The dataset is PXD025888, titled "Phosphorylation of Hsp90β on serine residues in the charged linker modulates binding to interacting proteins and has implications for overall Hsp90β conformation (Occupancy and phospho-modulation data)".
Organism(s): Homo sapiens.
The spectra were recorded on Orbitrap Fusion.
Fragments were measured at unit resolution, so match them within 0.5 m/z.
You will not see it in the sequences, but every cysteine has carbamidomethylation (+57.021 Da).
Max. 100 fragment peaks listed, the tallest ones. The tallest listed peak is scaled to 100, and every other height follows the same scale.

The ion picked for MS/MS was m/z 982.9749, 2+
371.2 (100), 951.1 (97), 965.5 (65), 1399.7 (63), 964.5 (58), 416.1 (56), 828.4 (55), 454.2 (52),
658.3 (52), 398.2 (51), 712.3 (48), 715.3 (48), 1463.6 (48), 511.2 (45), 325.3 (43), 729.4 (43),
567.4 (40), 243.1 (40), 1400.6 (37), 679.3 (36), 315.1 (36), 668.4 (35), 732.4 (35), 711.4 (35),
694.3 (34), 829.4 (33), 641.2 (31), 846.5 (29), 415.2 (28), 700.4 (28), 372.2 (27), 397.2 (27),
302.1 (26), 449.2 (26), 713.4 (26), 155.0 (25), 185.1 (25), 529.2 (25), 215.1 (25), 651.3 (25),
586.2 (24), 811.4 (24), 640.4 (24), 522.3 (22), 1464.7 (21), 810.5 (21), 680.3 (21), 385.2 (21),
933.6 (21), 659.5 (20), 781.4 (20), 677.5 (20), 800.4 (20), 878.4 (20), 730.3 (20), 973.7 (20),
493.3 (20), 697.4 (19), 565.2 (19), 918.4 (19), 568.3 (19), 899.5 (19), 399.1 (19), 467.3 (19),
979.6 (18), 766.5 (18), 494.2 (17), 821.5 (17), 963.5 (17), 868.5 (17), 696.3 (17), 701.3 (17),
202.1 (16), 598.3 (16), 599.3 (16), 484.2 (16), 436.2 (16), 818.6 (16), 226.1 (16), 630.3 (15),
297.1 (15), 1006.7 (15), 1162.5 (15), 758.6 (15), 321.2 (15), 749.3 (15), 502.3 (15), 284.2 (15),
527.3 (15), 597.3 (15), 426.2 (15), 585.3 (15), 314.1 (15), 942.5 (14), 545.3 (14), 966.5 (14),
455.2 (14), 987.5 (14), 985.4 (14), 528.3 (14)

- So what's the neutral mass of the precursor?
  1963.935 Da; that is (m/z − 1.00728) times 2.

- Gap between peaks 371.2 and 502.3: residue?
  Observed difference: 131.1. Matching residue: methionine (M). Residue mass: 131.0.

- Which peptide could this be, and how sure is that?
  LEQMPSK(+8.01)EDAIEHFM(+15.99)K(+8.01) (99%)

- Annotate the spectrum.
  b3 371.2 | y6 828.4 | a6 658.3 | y5 715.3 | y12 1463.6 | b2 243.1 | y12^2+ 732.4 | y6 13C 829.4 | b3 13C 372.2 | y2 302.1 | y3 449.2 | y1 155.0 | a2 215.1 | y4 586.2 | y6-NH3 811.4 | y10^2+ 640.4 | y12 13C 1464.7 | y7 899.5 | b5 599.3 | b4-H2O 484.2 | b4 502.3 | y2-H2O 284.2

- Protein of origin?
  Poly [ADP-ribose] polymerase 1 (PARP1, P09874), residues 601 to 616.

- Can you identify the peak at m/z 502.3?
  The signal at m/z 502.3 corresponds to b4, namely the first 4 residues (LEQM), charge 1+.

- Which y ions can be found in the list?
  y1, y2, y3, y4, y5, y6, y7, y10 and y12.

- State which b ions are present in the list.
  b2, b3, b4 and b5.